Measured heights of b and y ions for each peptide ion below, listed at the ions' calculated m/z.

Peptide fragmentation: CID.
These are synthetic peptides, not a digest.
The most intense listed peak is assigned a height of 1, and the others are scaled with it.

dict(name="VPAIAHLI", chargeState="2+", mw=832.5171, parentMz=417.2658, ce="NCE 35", data=[(132.102,0.030,"y1"),(197.128,0.070,"b2"),(227.145,0.030,"y4++"),(245.186,0.050,"y2"),(268.166,0.040,"b3"),(283.687,0.030,"y5++"),(295.176,0.020,"b6++"),(319.205,0.030,"y6++"),(351.719,0.170,"b7++"),(367.732,1.000,"y7++"),(381.250,0.060,"b4"),(382.245,0.060,"y3"),(452.287,0.020,"b5"),(453.282,0.090,"y4"),(566.366,0.060,"y5"),(589.346,0.080,"b6"),(637.403,0.200,"y6"),(702.430,0.110,"b7"),(734.456,0.050,"y7")])

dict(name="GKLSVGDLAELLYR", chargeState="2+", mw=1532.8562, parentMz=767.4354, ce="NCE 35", data=[(299.208,0.070,"b3"),(338.182,0.090,"y2"),(386.240,0.050,"b4"),(439.261,0.010,"y7++"),(451.266,0.110,"y3"),(485.308,0.180,"b5"),(525.285,0.010,"y9++"),(542.330,0.040,"b6"),(564.350,0.250,"y4"),(574.819,0.020,"y10++"),(618.335,0.020,"y11++"),(657.357,0.140,"b7"),(674.877,0.030,"y12++"),(693.393,0.160,"y5"),(738.925,0.040,"y13++"),(841.478,0.070,"b9"),(877.514,0.300,"y7"),(970.520,0.090,"b10"),(992.541,0.160,"y8"),(1049.563,1.000,"y9"),(1083.604,0.070,"b11"),(1148.631,0.250,"y10"),(1196.688,0.080,"b12"),(1235.663,0.460,"y11"),(1348.747,0.230,"y12"),(1359.752,0.050,"b13")])

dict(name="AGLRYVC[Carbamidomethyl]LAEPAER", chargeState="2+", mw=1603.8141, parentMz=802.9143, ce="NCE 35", data=[(398.251,0.050,"b4"),(410.710,0.010,"b7++"),(467.252,0.020,"b8++"),(472.251,0.620,"y4"),(473.227,0.140,"y8++"),(561.314,0.020,"b5"),(601.294,0.060,"y5"),(615.819,0.040,"b11++"),(660.383,0.070,"b6"),(672.331,0.090,"y6"),(682.343,0.050,"y11++"),(715.858,0.010,"b13++"),(738.885,0.040,"y12++"),(767.396,0.040,"y13++"),(785.415,0.290,"y7"),(820.413,0.020,"b7"),(933.497,0.050,"b8"),(945.446,0.190,"y8"),(1004.535,0.110,"b9"),(1044.514,0.140,"y9"),(1133.577,1.000,"b10"),(1207.578,0.200,"y10"),(1301.667,0.040,"b12"),(1363.679,0.040,"y11"),(1430.710,0.230,"b13")])

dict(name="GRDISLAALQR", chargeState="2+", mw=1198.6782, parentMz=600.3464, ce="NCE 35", data=[(175.119,0.138,"y1"),(214.130,0.200,"b2"),(303.178,0.077,"y2"),(329.157,0.539,"b3"),(357.201,0.031,"b7++"),(379.730,0.031,"y7++"),(392.719,0.077,"b8++"),(416.262,0.185,"y3"),(436.272,0.015,"y8++"),(442.241,0.138,"b4"),(449.261,0.031,"b9++"),(487.299,0.385,"y4"),(493.785,0.031,"y9++"),(513.291,0.031,"b10++"),(529.273,0.077,"b5"),(558.336,0.584,"y5"),(571.836,0.092,"y10++"),(642.357,0.154,"b6"),(671.420,0.415,"y6"),(713.394,0.308,"b7"),(758.452,0.969,"y7"),(784.431,0.800,"b8"),(871.536,1.000,"y8"),(897.515,0.600,"b9"),(986.563,0.908,"y9"),(1025.574,0.769,"b10")])

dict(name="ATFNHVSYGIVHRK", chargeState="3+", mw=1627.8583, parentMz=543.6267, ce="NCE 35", data=[(173.092,0.036,"b2"),(220.640,0.060,"y3++"),(270.174,0.096,"y4++"),(303.214,0.060,"y2"),(326.716,0.048,"y5++"),(355.227,0.084,"y6++"),(434.203,0.024,"b4"),(436.759,0.048,"y7++"),(440.273,0.349,"y3"),(460.717,0.012,"b8++"),(480.275,0.205,"y8++"),(489.227,0.036,"b9++"),(529.809,0.145,"y9++"),(539.341,0.096,"y4"),(571.262,0.036,"b5"),(595.304,0.012,"b11++"),(598.338,0.169,"y10++"),(652.425,0.072,"y5"),(655.360,0.458,"y11++"),(663.833,0.036,"b12++"),(670.331,0.048,"b6"),(709.447,0.084,"y6"),(728.894,1.000,"y12++"),(741.884,0.229,"b13++"),(757.363,0.036,"b7"),(779.418,0.072,"y13++"),(872.510,0.024,"y7"),(920.426,0.024,"b8"),(959.542,0.084,"y8"),(977.448,0.108,"b9"),(1090.532,0.084,"b10")])

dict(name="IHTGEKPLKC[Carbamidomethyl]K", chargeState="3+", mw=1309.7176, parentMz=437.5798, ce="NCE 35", data=[(251.150,0.271,"b2"),(307.143,0.017,"y2"),(323.191,0.169,"y5++"),(352.198,0.034,"b3"),(387.239,0.186,"y6++"),(480.271,0.102,"y8++"),(530.795,1.000,"y9++"),(538.262,0.068,"b5"),(548.323,0.017,"y4"),(582.813,0.068,"b10++"),(599.324,0.102,"y10++"),(645.375,0.068,"y5"),(666.357,0.034,"b6")])

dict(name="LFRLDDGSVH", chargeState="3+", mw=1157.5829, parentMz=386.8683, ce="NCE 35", data=[(156.077,0.040,"y1"),(209.134,0.010,"b3++"),(255.145,0.010,"y2"),(257.616,0.020,"y5++"),(261.160,0.040,"b2"),(323.190,0.120,"b5++"),(342.177,0.020,"y3"),(371.672,0.030,"y7++"),(380.703,0.160,"b6++"),(399.199,0.070,"y4"),(417.261,0.010,"b3"),(449.723,0.370,"y8++"),(514.226,0.140,"y5"),(523.257,1.000,"y9++"),(530.345,0.010,"b4"),(629.253,0.010,"y6"),(645.372,0.020,"b5")])

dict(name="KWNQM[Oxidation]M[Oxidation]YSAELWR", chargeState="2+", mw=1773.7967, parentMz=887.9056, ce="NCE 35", data=[(315.182,0.020,"b2"),(361.198,0.070,"y2"),(381.201,0.020,"y6++"),(426.181,0.010,"b6++"),(429.224,0.030,"b3"),(474.282,0.150,"y3"),(551.228,0.010,"b8++"),(557.283,0.040,"b4"),(586.747,0.030,"b9++"),(603.325,0.070,"y4"),(609.768,0.020,"y9++"),(673.797,0.050,"y10++"),(674.362,0.100,"y5"),(704.318,0.030,"b5"),(730.818,0.070,"y11++"),(761.394,0.130,"y6"),(800.850,0.030,"b12++"),(823.858,1.000,"y12++"),(851.354,0.100,"b6"),(924.457,0.100,"y7"),(1014.417,0.010,"b7"),(1071.493,0.060,"y8"),(1218.528,0.100,"y9"),(1301.529,0.080,"b10"),(1346.587,0.050,"y10"),(1414.613,0.040,"b11"),(1460.630,0.090,"y11"),(1600.692,0.030,"b12")])

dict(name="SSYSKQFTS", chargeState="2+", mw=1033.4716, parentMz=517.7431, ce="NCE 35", data=[(175.071,0.090,"b2"),(207.098,0.130,"y2"),(338.135,0.050,"b3"),(354.166,0.050,"y3"),(414.698,0.030,"b7++"),(425.167,0.150,"b4"),(430.711,0.880,"y7++"),(465.222,1.000,"b8++"),(474.227,0.100,"y8++"),(482.225,0.100,"y4"),(553.262,0.070,"b5"),(610.320,0.170,"y5"),(681.320,0.100,"b6"),(697.352,0.490,"y6"),(828.389,0.350,"b7"),(860.415,0.310,"y7"),(929.436,0.170,"b8")])

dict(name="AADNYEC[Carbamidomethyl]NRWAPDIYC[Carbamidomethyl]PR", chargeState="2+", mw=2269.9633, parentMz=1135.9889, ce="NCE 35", data=[(432.202,0.010,"y3"),(595.266,0.030,"y4"),(667.327,0.010,"y10++"),(708.350,0.590,"y5"),(724.804,0.010,"b12++"),(804.364,0.100,"y12++"),(920.429,0.140,"y7"),(950.417,0.030,"y14++"),(991.467,0.090,"y8"),(1000.407,0.010,"b16++"),(1007.438,1.000,"y15++"),(1064.952,0.070,"y16++"),(1094.432,0.070,"b9"),(1100.470,0.020,"y17++"),(1177.546,0.090,"y9"),(1280.511,0.020,"b10"),(1351.548,0.090,"b11"),(1563.628,0.520,"b13"),(1676.712,0.030,"b14"),(1839.776,0.030,"b15")])

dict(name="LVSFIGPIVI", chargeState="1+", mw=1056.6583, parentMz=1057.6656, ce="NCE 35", data=[(441.307,0.090,"y4"),(498.329,0.140,"y5"),(560.344,0.070,"b5"),(611.413,0.110,"y6"),(617.366,0.070,"b6"),(714.419,0.100,"b7"),(758.481,0.090,"y7"),(827.503,0.260,"b8"),(845.513,0.080,"y8"),(926.571,1.000,"b9"),(944.582,0.150,"y9")])

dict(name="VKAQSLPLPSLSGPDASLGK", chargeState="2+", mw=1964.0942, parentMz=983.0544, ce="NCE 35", data=[(404.250,0.020,"y4"),(427.266,0.020,"b4"),(475.287,0.070,"y5"),(511.306,0.020,"b10++"),(514.298,0.020,"b5"),(516.272,0.010,"y11++"),(611.364,0.040,"b12++"),(621.340,0.010,"y13++"),(627.382,0.180,"b6"),(669.867,0.060,"y14++"),(687.367,0.040,"y7"),(688.401,0.020,"b14++"),(724.435,0.040,"b7"),(726.409,0.020,"y15++"),(744.389,0.080,"y8"),(745.914,0.020,"b15++"),(769.925,0.050,"y16++"),(781.433,0.020,"b16++"),(824.949,0.020,"b17++"),(831.421,0.110,"y9"),(833.954,0.040,"y17++"),(837.519,0.220,"b8"),(869.473,0.030,"y18++"),(881.491,0.020,"b18++"),(910.002,0.040,"b19++"),(933.520,0.040,"y19++"),(944.505,0.030,"y10"),(1021.604,0.020,"b10"),(1031.537,0.030,"y11"),(1128.589,0.470,"y12"),(1134.688,0.080,"b11"),(1221.720,0.040,"b12"),(1241.674,0.050,"y13"),(1278.742,0.010,"b13"),(1338.726,1.000,"y14"),(1451.810,0.070,"y15"),(1490.821,0.080,"b15"),(1538.842,0.060,"y16"),(1561.858,0.010,"b16"),(1737.938,0.020,"y18"),(1761.974,0.020,"b18"),(1818.996,0.020,"b19")])